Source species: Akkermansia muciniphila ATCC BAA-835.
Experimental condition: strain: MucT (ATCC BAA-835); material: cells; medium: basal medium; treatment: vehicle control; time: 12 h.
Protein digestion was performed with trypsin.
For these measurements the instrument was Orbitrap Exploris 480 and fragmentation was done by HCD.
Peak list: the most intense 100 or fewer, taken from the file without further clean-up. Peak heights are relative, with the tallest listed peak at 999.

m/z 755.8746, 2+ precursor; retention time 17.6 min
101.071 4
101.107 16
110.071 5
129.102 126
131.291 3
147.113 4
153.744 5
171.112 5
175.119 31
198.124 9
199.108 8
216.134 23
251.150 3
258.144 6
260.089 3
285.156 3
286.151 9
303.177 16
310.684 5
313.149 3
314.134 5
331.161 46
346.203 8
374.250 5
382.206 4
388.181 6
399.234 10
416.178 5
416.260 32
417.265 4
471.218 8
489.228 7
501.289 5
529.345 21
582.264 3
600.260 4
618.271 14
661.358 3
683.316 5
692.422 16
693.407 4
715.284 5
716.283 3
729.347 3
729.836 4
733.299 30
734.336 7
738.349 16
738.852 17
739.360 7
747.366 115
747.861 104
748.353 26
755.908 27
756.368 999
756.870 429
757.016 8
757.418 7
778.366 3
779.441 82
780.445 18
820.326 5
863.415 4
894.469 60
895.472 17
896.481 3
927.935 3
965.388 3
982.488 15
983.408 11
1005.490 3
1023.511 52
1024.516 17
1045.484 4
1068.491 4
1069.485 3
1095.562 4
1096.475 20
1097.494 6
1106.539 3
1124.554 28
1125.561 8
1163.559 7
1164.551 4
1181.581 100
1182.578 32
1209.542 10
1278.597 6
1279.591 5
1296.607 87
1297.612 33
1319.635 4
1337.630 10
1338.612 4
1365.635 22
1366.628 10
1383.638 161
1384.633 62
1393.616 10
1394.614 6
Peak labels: [(147.113, "y1 +K"), (374.250, "y3 +AR"), (661.358, "y6 +TAD"), (982.488, "y9 +SSF"), (1095.562, "y10 +I"), (416.178, "b4"), (129.102, "y1-H2O"), (388.181, "a4"), (747.366, "prec-NH3++"), (101.071, "imm. Q"), (101.107, "imm. K"), (747.861, "prec-NH3++ M+1")]
Peptide matches:
1. ASEQISSFTADARK [leaning, 70%]
2. none of these [doubtful, 30%]
Measured neutral mass: 1509.735 Da